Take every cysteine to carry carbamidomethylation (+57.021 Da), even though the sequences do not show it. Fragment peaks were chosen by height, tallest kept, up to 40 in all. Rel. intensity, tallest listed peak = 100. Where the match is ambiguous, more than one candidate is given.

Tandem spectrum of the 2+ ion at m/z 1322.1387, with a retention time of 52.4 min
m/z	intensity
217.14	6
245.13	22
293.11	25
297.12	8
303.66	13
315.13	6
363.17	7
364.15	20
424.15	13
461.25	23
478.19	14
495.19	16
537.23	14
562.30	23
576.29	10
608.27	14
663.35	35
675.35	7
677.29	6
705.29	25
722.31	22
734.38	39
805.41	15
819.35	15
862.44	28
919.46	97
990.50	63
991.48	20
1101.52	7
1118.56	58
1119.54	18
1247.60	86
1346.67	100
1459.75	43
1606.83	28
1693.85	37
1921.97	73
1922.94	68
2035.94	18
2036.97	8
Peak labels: [(217.14, "a2"), (245.13, "b2"), (293.11, "int YE"), (315.13, "int EAN"), (364.15, "int YEA"), (461.25, "y4"), (478.19, "int YEAN"), (495.19, "int MYEA"), (537.23, "b4"), (562.30, "y5"), (576.29, "int PMSFI"), (608.27, "b5"), (663.35, "y6"), (675.35, "int PMSFIV"), (705.29, "b6-NH3"), (722.31, "b6"), (734.38, "y7"), (805.41, "y8"), (862.44, "y9"), (919.46, "y10"), (990.50, "y11"), (1101.52, "y12-NH3"), (1118.56, "y12"), (1247.60, "y13"), (1346.67, "y14"), (1459.75, "y15"), (1606.83, "y16"), (1693.85, "y17"), (1921.97, "y19")]
Leading candidate: LMYEANPMSFIVEQAGGAATTGTQR 99%
Mods: none; Elemental formula: C113H179N31O38S2; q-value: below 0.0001

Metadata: Taxonomy: Burkholderia sp. H5.7(2011). The peptides result from digestion with trypsin. Tandem mass spectra were obtained on Q Exactive.